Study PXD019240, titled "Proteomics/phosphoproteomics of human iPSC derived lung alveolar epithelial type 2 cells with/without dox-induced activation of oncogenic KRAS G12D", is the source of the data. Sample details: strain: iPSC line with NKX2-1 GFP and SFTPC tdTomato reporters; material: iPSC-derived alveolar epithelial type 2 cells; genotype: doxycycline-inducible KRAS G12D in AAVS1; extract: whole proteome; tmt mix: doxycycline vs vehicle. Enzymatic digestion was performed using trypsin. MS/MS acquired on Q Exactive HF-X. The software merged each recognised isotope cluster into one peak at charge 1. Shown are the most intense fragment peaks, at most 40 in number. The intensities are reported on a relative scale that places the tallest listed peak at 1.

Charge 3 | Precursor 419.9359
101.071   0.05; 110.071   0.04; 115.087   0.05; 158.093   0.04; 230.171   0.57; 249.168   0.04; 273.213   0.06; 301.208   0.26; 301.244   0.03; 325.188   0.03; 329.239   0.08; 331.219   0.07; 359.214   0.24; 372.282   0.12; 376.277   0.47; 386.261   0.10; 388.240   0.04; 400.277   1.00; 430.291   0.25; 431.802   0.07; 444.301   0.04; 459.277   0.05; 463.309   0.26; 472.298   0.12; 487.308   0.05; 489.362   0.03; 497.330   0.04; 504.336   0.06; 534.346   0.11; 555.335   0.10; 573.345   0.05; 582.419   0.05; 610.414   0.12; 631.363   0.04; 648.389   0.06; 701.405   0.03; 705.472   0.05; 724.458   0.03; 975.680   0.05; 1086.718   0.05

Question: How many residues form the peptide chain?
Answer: The peptide is 8 residues long.

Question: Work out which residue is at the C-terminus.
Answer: K (lysine).

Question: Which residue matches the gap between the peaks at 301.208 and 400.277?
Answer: Delta = 99.069; match: valine (V) (residue mass 99.068).

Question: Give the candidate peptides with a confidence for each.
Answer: {"(tmt)-AVPLNASK(tmt)": "99%"}

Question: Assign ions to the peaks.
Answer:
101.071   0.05 [?]; 110.071   0.04 [?]; 115.087   0.05 [?]; 158.093   0.04 [?]; 230.171   0.57 [cleaved tag]; 249.168   0.04 [?]; 273.213   0.06 [a1]; 301.208   0.26 [b1]; 301.244   0.03 [?]; 325.188   0.03 [int. PLN]; 329.239   0.08 [?]; 331.219   0.07 [?]; 359.214   0.24 [?]; 372.282   0.12 [a2]; 376.277   0.47 [y1]; 386.261   0.10 [?]; 388.240   0.04 [?]; 400.277   1.00 [b2]; 430.291   0.25 [?]; 431.802   0.07 [?]; 444.301   0.04 [?]; 459.277   0.05 [?]; 463.309   0.26 [y2]; 472.298   0.12 [?]; 487.308   0.05 [?]; 489.362   0.03 [?]; 497.330   0.04 [b3]; 504.336   0.06 [?]; 534.346   0.11 [y3]; 555.335   0.10 [?]; 573.345   0.05 [?]; 582.419   0.05 [a4]; 610.414   0.12 [b4]; 631.363   0.04 [y4-NH3]; 648.389   0.06 [y4]; 701.405   0.03 [?]; 705.472   0.05 [?]; 724.458   0.03 [b5]; 975.680   0.05 [?]; 1086.718   0.05 [?]

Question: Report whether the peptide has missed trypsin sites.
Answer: None were missed.